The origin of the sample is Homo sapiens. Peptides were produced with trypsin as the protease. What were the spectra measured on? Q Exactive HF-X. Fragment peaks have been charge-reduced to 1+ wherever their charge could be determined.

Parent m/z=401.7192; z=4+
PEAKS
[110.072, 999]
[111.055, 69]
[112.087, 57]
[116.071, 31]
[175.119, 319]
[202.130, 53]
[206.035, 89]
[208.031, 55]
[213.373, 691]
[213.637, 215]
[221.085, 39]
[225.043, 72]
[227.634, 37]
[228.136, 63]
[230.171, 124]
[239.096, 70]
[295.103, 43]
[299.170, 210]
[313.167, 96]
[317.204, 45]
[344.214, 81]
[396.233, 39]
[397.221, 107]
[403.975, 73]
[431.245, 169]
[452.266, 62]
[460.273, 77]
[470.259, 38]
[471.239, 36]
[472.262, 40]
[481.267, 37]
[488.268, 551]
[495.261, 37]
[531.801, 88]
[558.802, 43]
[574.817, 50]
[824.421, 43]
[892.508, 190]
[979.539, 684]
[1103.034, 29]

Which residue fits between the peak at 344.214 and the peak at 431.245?
Difference 87.031, in line with serine (S) (residue mass 87.032).

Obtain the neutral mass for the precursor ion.
The value is 1602.848 Da, the product of (m/z − 1.00728) and 4.

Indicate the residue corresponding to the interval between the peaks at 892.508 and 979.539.
The gap comes to 87.031. The residue that fits is serine (S), residue mass 87.032.

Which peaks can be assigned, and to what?
mz,ion
175.119,y1 +R
396.233,y5++
892.508,y6 +T
979.539,y7 +S
558.802,y8++ +H
344.214,b1 +[+229.1629]-N
431.245,b2 +S
488.268,b3 +G
313.167,b4++ +H
481.267,y7-H2O++
470.259,b3-H2O
471.239,b3-NH3
460.273,a3
397.221,precursor-H2O++++
110.072,Imm-H
112.087,Imm-R-NH3
230.171,intact tag

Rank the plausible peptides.
[+229.1629]-NSGHSTSK[+229.1629]GDR - very strong, 99%